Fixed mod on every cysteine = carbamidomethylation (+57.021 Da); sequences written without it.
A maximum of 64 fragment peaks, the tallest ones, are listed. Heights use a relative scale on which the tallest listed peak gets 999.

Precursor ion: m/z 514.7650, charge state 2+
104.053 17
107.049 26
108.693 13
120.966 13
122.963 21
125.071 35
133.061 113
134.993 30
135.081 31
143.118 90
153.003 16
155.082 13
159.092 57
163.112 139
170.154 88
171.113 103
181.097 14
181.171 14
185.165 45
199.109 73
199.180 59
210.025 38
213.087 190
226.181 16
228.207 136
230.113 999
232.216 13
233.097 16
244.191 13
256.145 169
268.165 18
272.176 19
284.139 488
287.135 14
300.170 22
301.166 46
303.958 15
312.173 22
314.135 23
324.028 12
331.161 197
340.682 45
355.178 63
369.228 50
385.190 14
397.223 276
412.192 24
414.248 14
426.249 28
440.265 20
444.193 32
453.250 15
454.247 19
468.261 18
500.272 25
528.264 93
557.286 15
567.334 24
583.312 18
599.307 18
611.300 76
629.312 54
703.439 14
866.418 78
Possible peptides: {"VAPWIMTPN": "high, 99%"}
Calculated monoisotopic mass: 1027.5161 Da
Precursor error: -0.6 ppm
Intensity explained: 71%
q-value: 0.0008
Organism: Homo sapiens
Precursor neutral mass: 1027.515 Da
Order not shown by the fragments: V1-A2
Annotated peaks: 230.113 (y2+), 284.139 (internal PW), 397.223 (internal PWI), 331.161 (y3+), 213.087 (y2-NH3+), 256.145 (internal PW-CO), 133.061 (y1+), 171.113 (b2+), 528.264 (internal PWIM), 143.118 (a2+), 199.109 (internal TP), 355.178 (internal APW), 159.092 (immonium W), 629.312 (internal PWIMT), 444.193 (y4-H2O+), 426.249 (a4+), 567.334 (b5+), 314.135 (y3-NH3+), 300.170 (internal WI), 272.176 (internal WI-CO), 454.247 (b4+), 268.165 (b3+), 468.261 (internal APWI), 104.053 (immonium M), 233.097 (internal MT), 181.097 (internal TP-H2O)

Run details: The digesting enzyme was trypsin. Spectra were acquired by HCD fragmentation; the instrument was Q Exactive.